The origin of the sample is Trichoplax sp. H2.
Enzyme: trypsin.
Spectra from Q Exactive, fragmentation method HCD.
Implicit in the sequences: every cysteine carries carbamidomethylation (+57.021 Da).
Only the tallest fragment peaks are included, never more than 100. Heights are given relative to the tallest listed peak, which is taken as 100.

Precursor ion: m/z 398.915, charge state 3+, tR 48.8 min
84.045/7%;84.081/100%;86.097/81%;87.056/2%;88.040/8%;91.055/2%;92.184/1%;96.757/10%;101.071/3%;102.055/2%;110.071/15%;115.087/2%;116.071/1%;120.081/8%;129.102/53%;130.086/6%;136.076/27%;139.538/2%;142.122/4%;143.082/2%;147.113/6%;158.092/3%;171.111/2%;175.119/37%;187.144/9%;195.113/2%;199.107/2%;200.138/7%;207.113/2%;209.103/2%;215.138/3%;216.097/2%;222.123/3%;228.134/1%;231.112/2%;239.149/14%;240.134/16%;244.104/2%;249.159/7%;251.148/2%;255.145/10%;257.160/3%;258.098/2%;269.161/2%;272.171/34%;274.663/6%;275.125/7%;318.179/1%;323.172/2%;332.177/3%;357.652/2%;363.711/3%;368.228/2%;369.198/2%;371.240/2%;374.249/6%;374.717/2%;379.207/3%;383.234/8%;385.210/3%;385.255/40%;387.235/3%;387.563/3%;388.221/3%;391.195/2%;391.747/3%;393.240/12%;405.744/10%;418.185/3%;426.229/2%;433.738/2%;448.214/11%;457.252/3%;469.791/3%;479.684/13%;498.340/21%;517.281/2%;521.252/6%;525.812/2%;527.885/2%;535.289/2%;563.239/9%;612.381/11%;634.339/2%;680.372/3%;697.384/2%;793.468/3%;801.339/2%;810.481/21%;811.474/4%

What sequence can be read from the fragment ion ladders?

With m/z 398.915 and charge 3+, the precursor has a neutral mass of 1193.723 Da.

y series, reading in from the C-terminus, initial value water plus a proton (19.018):
y1 175.119: +156.101 = R
y2 272.171: +97.052 = P
y4 498.340: +226.169 = tentatively L/I + L/I
y5 612.381: +114.041 = N
Subtracting the last y ion from MH+: 582.35 = a stretch of undetermined residues

The b ions, taken from the N-terminus, build up from a proton (1.007):
b2 257.160: +256.153 = possibly K + Q
b3 385.255: +128.095 = K
b? 810.481: +425.226 = a stretch of undetermined residues
Spacing between the final b ion and MH+ minus water: 366.24 = a stretch of undetermined residues

Between the cleavages of b 385.255 and y 612.381, by the precursor mass: 198.10 = possibly P + T
Between the cleavages of b 810.481 and y 498.340, by the precursor mass: 113.08 = L/I
Between the cleavages of b 810.481 and y 272.171, by the precursor mass: 113.09 = L/I

From these steps alone: <256.153>K<198.10>NLLPR. I and L are not distinguished.

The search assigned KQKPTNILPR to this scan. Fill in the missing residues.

256.153: KQ, 256.154 by calculation
198.10: PT, 198.100 by calculation
Total: 1193.724 Da calculated, 1193.723 Da from the precursor.

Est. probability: 0.99
Explained peaks: 175.119 (y1); 272.171 (y2); 498.340 (y4); 612.381 (y5); 469.791 (y8++); 257.160 (b2); 385.255 (b3); 810.481 (b7); 405.744 (b7++); 158.092 (y1-NH3); 255.145 (y2-NH3); 239.149 (b2-H2O); 240.134 (b2-NH3); 120.081 (b2-H2O++); 368.228 (b3-NH3); 680.372 (b6-NH3); 393.240 (p-NH3+++); 171.111 (int PT-CO); 199.107 (int PT); 200.138 (int NI-CO); 216.097 (int TN); 228.134 (int NI); 84.045 (imm Q-NH3); 84.081 (imm K-NH3); 86.097 (imm L/I); 87.056 (imm N); 101.071 (imm Q)
Probable co-eluting peptide: SKFTAVDGSER, 3+, precursor 399.54. Ions: 391.195 (y3); 448.214 (y4); 535.289 (b5); 563.239 (y5)